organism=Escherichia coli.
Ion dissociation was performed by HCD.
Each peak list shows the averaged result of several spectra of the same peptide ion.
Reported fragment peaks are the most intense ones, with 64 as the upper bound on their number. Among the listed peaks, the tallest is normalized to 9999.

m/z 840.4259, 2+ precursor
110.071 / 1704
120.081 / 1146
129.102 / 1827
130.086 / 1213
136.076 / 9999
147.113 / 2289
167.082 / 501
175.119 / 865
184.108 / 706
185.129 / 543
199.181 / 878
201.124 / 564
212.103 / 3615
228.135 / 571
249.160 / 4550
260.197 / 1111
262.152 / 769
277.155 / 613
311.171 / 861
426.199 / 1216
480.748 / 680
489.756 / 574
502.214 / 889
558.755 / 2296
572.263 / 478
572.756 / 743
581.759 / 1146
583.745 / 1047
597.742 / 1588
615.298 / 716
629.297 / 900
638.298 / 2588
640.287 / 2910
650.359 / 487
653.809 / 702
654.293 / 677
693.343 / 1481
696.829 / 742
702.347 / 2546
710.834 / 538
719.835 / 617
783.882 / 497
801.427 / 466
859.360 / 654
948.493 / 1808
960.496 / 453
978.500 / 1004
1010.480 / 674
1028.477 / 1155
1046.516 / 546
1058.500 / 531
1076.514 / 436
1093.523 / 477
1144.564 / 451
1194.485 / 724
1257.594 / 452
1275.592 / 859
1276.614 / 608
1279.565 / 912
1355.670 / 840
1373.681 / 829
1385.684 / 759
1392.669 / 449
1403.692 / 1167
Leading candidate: LYPNVDFYSGIILK plus a potassium ion in place of a proton (+37.956 Da), site not determined (high)
Ions assigned: 120.08 -> F immonium, 129.10 -> y1-H2O, 130.09 -> y1-NH3, 136.08 -> Y immonium, 147.11 -> y1, 249.16 -> a2, 260.20 -> y2, 277.16 -> b2, 311.17 -> int. PNV, 653.81 -> y11 2+, 693.34 -> y12-H2O 2+, 702.35 -> y12 2+, 783.88 -> y13 2+, 1076.51 -> y9-NH3, 1093.52 -> y9, 1194.49 -> b10, 1385.68 -> y12-H2O, 1403.69 -> y12